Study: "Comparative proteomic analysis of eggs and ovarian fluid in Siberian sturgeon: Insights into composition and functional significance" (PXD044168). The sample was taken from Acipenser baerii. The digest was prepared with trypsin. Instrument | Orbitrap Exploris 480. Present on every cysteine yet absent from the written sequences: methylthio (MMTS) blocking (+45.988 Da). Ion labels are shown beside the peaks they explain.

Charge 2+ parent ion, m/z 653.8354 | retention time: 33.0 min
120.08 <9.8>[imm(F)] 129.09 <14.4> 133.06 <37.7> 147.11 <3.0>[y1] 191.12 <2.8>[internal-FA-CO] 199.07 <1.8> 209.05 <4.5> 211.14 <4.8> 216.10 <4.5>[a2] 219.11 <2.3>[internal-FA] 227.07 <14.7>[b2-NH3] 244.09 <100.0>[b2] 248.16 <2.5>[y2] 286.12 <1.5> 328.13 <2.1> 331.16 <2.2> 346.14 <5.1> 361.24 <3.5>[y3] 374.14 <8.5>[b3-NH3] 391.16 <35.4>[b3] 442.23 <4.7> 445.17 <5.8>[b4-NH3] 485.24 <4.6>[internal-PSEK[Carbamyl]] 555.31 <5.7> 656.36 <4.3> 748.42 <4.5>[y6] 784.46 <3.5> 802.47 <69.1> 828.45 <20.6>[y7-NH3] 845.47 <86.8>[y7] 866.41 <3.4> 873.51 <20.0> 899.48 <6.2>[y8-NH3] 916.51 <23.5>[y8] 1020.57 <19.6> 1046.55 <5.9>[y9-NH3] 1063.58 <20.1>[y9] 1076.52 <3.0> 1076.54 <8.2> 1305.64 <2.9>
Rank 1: DQFAPSEK[Carbamyl]LTK
Confidence: 90%
Modified residues: carbamylation on K8 | Monoisotopic mass: 1305.6565 Da | Cleavages seen: 7 of 10 | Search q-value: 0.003 | Residues the ladder does not order: D1-Q2, S6-K8